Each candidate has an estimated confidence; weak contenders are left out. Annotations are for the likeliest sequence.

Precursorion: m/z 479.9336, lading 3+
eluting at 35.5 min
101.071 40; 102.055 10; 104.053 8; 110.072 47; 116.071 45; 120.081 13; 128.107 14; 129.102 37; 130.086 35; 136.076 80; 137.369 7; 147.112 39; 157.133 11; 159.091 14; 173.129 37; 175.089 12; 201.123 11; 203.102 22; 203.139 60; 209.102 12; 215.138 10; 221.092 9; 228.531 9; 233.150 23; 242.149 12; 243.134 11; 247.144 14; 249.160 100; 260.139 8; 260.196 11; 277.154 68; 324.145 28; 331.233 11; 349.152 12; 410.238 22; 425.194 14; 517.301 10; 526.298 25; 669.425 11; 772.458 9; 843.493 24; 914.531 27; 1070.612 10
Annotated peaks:
- y1, 147.112
- y2, 260.196
- y3, 331.233
- y6, 669.425
- y8, 843.493
- y9, 914.531
- y10++, 526.298
- b2, 201.123
- y1-H2O, 129.102
- y1-NH3, 130.086
- a2, 173.129
- internal-PLQA, 410.238
- internal-TWH, 425.194
- Q immonium, 101.071
- H immonium, 110.072
- W immonium, 159.091
Sequences that fit:
1. VTWHASSPLQAIK (0.99)
Mods: none
Elemental formula: C66H104N18O18
Precursor error: +1.0 ppm
Bonds covered: 8 of 12
Neutral mass: 1436.779 Da

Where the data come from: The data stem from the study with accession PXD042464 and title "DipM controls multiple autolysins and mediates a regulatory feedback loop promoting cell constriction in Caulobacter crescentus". Sample source (organism): Caulobacter vibrioides. Recorded for this sample: strain: NA1000 derivative; material: cells; extract: anti-FLAG co-immunoprecipitation after formaldehyde crosslinking. Enzyme used for proteolysis: trypsin. These are HCD spectra acquired on Q Exactive Plus.